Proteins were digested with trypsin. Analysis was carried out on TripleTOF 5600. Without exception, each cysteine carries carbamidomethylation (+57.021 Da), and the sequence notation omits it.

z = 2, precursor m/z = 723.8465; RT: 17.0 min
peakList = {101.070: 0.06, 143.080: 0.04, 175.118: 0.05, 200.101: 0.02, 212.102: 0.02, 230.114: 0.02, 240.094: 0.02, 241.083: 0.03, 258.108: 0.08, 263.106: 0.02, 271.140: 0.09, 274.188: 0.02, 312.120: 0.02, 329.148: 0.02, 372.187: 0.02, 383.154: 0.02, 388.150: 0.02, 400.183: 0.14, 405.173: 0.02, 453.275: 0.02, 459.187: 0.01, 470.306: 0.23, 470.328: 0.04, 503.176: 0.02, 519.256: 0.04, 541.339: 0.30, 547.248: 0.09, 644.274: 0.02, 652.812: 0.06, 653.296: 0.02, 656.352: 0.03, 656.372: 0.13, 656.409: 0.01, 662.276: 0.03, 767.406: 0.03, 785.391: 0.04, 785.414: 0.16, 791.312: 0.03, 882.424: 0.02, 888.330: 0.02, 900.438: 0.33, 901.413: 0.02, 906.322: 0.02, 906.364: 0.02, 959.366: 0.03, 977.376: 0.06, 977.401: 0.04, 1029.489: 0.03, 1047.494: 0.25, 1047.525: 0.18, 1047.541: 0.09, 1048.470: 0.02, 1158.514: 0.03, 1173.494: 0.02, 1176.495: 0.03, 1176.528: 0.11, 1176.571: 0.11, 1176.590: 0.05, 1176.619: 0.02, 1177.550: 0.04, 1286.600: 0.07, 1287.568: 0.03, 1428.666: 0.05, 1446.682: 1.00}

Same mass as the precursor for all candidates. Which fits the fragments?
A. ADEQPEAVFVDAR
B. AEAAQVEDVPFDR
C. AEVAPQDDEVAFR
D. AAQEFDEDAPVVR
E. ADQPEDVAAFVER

Answer: D
How many b and y ions does each candidate match? 1 for A, 1 for B, 1 for C, 19 for D and 1 for E.

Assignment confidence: 99%
Interpreted peaks: imm. Q = 101.070, b2 = 143.080, y1 = 175.118, internal AQ = 200.101, internal QE-CO = 230.114, internal QE-H2O = 240.094, internal QE = 258.108, internal FD = 263.106, b3 = 271.140, y2 = 274.188, internal AQE = 329.148, a4 = 372.187, b4-NH3 = 383.154, b4 = 400.183, internal QEF = 405.173, y4-NH3 = 453.275, y4 = 470.306, a5 = 519.256, y5 = 541.339, b5 = 547.248, b6-H2O = 644.274, y11^2+ = 652.812, y6 = 656.372, b6 = 662.276, y7-H2O = 767.406, y7 = 785.414, b7 = 791.312, y8-H2O = 882.424, b8-H2O = 888.330, y8 = 900.438, b8 = 906.364, b9-H2O = 959.366, b9 = 977.376, y9-H2O = 1029.489, y9 = 1047.525, y10-H2O = 1158.514, b11 = 1173.494, y10 = 1176.571, y11-H2O = 1286.600, y11-NH3 = 1287.568, p = 1446.682